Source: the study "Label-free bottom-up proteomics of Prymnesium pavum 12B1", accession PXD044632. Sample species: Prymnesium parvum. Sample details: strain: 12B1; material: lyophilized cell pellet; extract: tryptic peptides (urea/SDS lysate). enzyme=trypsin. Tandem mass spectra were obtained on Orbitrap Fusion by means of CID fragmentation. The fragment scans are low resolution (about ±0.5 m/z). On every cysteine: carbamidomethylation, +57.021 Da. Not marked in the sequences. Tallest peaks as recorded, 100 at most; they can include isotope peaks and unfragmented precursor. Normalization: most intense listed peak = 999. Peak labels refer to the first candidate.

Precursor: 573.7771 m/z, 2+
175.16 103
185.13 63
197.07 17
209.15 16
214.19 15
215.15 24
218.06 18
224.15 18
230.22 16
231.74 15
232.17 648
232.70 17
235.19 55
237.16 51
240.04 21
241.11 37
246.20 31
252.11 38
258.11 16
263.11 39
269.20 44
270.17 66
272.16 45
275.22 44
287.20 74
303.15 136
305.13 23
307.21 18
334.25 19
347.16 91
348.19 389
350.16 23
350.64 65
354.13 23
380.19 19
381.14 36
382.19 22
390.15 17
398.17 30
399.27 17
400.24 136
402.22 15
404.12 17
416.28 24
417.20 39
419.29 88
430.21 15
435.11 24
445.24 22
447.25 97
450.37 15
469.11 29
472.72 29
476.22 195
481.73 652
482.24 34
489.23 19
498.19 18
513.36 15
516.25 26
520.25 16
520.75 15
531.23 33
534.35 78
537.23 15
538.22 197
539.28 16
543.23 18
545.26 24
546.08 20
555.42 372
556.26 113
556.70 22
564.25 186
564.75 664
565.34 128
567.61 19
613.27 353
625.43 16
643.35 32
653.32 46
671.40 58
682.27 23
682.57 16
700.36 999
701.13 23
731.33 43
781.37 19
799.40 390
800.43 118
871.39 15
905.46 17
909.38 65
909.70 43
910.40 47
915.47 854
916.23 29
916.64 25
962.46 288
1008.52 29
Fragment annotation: y1 (175.16), b2 (185.13), y2-NH3 (215.15), y2 (232.17), y3 (347.16), b3 (348.19), y6²⁺ (350.64), y7²⁺ (400.24), a4 (419.29), b4 (447.25), y4 (476.22), y8²⁺ (481.73), b5-H2O (516.25), b5 (534.35), y9²⁺ (538.22), prec-H2O²⁺ (564.75), y5 (613.27), a6 (643.35), b6-H2O (653.32), b6 (671.40), y6-H2O (682.27), y6 (700.36), y7 (799.40), b7 (800.43), b8 (915.47), y8 (962.46)
Matches:
* ALYVSHEDGR 99%
Formula: C49H75N15O17
Precursor mass error: -6.0 ppm
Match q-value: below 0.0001
Organism: Prymnesium parvum
Residues the ladder does not order: none